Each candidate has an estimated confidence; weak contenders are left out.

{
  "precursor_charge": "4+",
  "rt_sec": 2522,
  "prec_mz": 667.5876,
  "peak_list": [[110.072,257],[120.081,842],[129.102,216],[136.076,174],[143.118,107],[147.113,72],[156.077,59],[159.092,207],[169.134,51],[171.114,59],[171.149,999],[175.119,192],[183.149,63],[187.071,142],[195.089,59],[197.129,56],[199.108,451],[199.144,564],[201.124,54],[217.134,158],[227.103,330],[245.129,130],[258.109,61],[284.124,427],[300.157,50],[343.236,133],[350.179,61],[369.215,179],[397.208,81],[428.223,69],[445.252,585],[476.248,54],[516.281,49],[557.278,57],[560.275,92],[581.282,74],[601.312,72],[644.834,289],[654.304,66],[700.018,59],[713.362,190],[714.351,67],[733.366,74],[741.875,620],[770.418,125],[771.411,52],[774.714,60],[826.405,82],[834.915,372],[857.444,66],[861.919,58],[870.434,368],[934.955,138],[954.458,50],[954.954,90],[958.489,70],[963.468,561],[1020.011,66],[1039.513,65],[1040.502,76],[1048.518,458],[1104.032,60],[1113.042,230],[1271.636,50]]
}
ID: VVFPEGLGEAWGHSSRTSPLDNVGR
ID confidence: 99%
Modified residues: none; Calculated mass: 2666.3201 Da; Precursor error: +0.4 ppm; Intensity explained: 86%; Backbone bonds with an ion: 19 of 24; Measured neutral mass: 2666.321 Da; Residues the ladder does not order: S15-R16, P19-L20, N22-G24
Fragment ions: y1+ = 175.119, y4+ = 445.252, y5+ = 560.275, y7+ = 770.418, y8+ = 857.444, y9+ = 958.489, y11++ = 601.312, y12++ = 644.834, y13++ = 713.362, y14++ = 741.875, y15++ = 834.915, y16++ = 870.434, y17++ = 934.955, y18++ = 963.468, y19++ = 1020.011, y20++ = 1048.518, y21++ = 1113.042, y22+++ = 774.714, y22++++ = 581.282, b2+ = 199.144, y4-NH3+ = 428.223, y12-NH3+ = 1271.636, y14-NH3++ = 733.366, y15-NH3++ = 826.405, y16-NH3++ = 861.919, y18-H2O++ = 954.458, y18-NH3++ = 954.954, y20-H2O++ = 1039.513, y21-H2O++ = 1104.032, a2+ = 171.149, int(GL-CO) = 143.118, int(GL) = 171.114, int(EG) = 187.071, int(GH) = 195.089, int(PE-CO) = 199.108, int(FP-CO) = 217.134, int(PE) = 227.103, int(FP) = 245.129, int(GEA) = 258.109, int(PEG) = 284.124, int(EGL) = 300.157, int(PEGL) = 397.208, Imm-H = 110.072, Imm-F = 120.081, Imm-W = 159.092

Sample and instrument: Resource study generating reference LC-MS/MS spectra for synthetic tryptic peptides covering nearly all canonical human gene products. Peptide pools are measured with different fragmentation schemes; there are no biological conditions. Conditions of this sample: run type: standard. The technique used to fragment the peptides was HCD. These are synthetic peptides, not a digest.